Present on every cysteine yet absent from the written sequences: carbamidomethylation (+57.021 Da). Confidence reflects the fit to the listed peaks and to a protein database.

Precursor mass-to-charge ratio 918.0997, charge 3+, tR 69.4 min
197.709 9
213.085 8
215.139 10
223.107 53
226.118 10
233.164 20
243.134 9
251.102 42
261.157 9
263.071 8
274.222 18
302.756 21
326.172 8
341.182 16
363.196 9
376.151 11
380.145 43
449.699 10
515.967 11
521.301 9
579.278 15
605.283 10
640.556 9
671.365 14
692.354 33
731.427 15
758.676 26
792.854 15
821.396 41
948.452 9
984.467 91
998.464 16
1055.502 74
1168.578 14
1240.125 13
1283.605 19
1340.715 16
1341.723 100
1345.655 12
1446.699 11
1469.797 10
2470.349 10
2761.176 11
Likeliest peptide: LPDKPGDEELDM(ox)LDLAYELTDTSR
Confidence in the match: very likely
Also possible: n/a
Chemical formula: C117H186N28O46S
Theoretical neutral mass: 2751.2797 Da
Precursor mass error: -0.9 ppm
Explained intensity: 37%
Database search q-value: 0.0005
From protein: Adrenodoxin-like protein 2, mitochondrial (Fdx2, Q8SZA8)
Protein positions: 101-124
Interpreted peaks:
197.709 9 n/a
213.085 8 n/a
215.139 10 n/a
223.107 53 n/a
226.118 10 n/a
233.164 20 n/a
243.134 9 n/a
251.102 42 n/a
261.157 9 n/a
263.071 8 n/a
274.222 18 n/a
302.756 21 n/a
326.172 8 b3
341.182 16 int(PDK)
363.196 9 y3
376.151 11 int(LDM(ox))
380.145 43 n/a
449.699 10 n/a
515.967 11 n/a
521.301 9 n/a
579.278 15 n/a
605.283 10 b11 2+
640.556 9 n/a
671.365 14 n/a
692.354 33 y6
731.427 15 n/a
758.676 26 n/a
792.854 15 b14 2+
821.396 41 y7
948.452 9 n/a
984.467 91 y8
998.464 16 n/a
1055.502 74 y9
1168.578 14 y10
1240.125 13 n/a
1283.605 19 y11
1340.715 16 n/a
1341.723 100 n/a
1345.655 12 n/a
1446.699 11 n/a
1469.797 10 n/a
2470.349 10 n/a
2761.176 11 n/a

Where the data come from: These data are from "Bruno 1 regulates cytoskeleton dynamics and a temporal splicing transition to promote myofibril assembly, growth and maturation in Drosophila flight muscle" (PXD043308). The material is from Drosophila melanogaster. Recorded for this sample: material: flight muscle. The digesting enzyme was trypsin. Tandem mass spectra were obtained on Q Exactive HF by means of HCD fragmentation.